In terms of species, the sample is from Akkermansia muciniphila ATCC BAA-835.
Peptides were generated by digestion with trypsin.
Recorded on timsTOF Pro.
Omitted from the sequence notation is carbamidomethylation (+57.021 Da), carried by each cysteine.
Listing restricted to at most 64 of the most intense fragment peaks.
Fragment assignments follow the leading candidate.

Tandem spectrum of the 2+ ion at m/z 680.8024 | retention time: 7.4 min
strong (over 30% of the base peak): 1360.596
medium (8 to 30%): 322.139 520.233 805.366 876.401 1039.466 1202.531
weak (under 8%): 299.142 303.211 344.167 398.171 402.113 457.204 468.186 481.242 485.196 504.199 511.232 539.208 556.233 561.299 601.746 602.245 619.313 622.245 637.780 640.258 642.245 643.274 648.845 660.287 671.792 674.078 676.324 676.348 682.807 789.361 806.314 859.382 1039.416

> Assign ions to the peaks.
{"303.211": "y2 +KR", "561.299": "y4 +EE", "676.324": "y5 +D", "805.366": "y6 +E", "876.401": "y7 +A", "1039.466": "y8 +Y", "520.233": "y8++", "1202.531": "y9 +Y", "322.139": "b3 +SAY", "485.196": "b4 +Y", "556.233": "b5 +A", "859.382": "y7-NH3", "511.232": "y8-H2O++", "457.204": "a4", "671.792": "p-H2O++", "1360.596": "p", "398.171": "internal AYY"}

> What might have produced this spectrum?
SAYYAEDEEKR - 99%

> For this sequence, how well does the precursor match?
The computed m/z is 680.8044; the error is therefore -3.0 ppm.

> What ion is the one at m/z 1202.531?
The ion observed at m/z 1202.531 is y9. It represents the last 9 residues (YYAEDEEKR), charge 1+.

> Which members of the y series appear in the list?
y2, y4, y5, y6, y7, y8 and y9.

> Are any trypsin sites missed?
No cut occurred after K10, so the count is 1.